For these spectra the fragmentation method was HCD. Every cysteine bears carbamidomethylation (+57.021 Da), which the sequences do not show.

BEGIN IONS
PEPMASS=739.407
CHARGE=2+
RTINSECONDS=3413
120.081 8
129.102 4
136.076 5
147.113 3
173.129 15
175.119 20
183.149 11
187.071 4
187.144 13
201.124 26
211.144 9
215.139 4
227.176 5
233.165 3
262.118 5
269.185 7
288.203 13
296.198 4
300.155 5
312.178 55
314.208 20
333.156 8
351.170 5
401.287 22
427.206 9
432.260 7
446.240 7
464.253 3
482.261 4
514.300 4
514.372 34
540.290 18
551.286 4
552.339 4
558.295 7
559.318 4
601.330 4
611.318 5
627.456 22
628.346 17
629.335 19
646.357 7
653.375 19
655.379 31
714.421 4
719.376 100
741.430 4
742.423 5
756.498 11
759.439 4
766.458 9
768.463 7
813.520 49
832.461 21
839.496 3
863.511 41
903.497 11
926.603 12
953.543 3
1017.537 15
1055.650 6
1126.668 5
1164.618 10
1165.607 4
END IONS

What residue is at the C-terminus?
That is lysine (K).

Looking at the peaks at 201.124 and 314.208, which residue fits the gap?
The distance between the peaks is 113.084, which fits the residue mass of leucine or isoleucine (L/I), 113.084.

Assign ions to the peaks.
[(147.113, "y1 +K"), (351.170, "y3 +GM(ox)"), (464.253, "y4 +L"), (551.286, "y5 +S"), (719.376, "y7 +PA"), (832.461, "y8 +I"), (903.497, "y9 +A"), (1017.537, "y10 +N"), (1164.618, "y11 +F"), (201.124, "b2 +SL"), (314.208, "b3 +L"), (646.357, "b6 +FNA"), (759.439, "b7 +I"), (129.102, "y1-H2O"), (446.240, "y4-H2O"), (655.379, "y7-CH4SO"), (768.463, "y8-CH4SO"), (839.496, "y9-CH4SO"), (953.543, "y10-CH4SO"), (296.198, "b3-H2O"), (558.295, "b5-NH3"), (628.346, "b6-H2O"), (629.335, "b6-NH3"), (741.430, "b7-H2O"), (173.129, "a2"), (333.156, "int. FNA"), (120.081, "imm F")]

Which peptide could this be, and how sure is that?
SLLFNAIPASLGM(ox)K
Est. probability: 99%

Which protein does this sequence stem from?
Hydroperoxide isomerase ALOXE3 (ALOXE3, Q9BYJ1), residues 219 to 232.

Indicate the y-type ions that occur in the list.
y1, y3, y4, y5, y7, y8, y9, y10 and y11.